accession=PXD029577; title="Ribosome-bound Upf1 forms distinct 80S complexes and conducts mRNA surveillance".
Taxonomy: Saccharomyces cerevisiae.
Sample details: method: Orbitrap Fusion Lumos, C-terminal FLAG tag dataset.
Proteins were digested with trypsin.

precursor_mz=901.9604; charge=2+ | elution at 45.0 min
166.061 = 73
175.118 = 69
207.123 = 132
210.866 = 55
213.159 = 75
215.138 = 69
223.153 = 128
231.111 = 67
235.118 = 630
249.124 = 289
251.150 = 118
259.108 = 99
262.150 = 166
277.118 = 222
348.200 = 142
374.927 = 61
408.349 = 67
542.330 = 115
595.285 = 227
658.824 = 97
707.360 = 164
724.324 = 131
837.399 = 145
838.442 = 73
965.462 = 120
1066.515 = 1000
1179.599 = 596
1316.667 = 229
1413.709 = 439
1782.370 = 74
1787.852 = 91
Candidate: EFLPHITQLEGFESR [99%]
Modified residues: none; Chemical formula: C82H123N21O25; Theoretical neutral mass: 1801.8999 Da; Backbone bonds with an ion: 11 of 14; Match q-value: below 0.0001; Protein match: DNA-directed RNA polymerase II subunit RPB2 (RPB2, P08518); Residues: 359-373; Species: Saccharomyces cerevisiae; Observed mass: 1801.906 Da
Fragment annotation: 175.12 is y1; 207.12 is int. PH-CO; 215.14 is int. IT; 223.15 is int. HI-CO; 235.12 is int. PH; 249.12 is a2; 251.15 is int. HI; 259.11 is b2-H2O; 262.15 is y2; 277.12 is b2; 348.20 is int. LPH; 595.29 is y5; 658.82 is y11 2+; 707.36 is y12 2+; 724.32 is y6; 837.40 is y7; 838.44 is b7; 965.46 is y8; 1066.52 is y9; 1179.60 is y10; 1316.67 is y11; 1413.71 is y12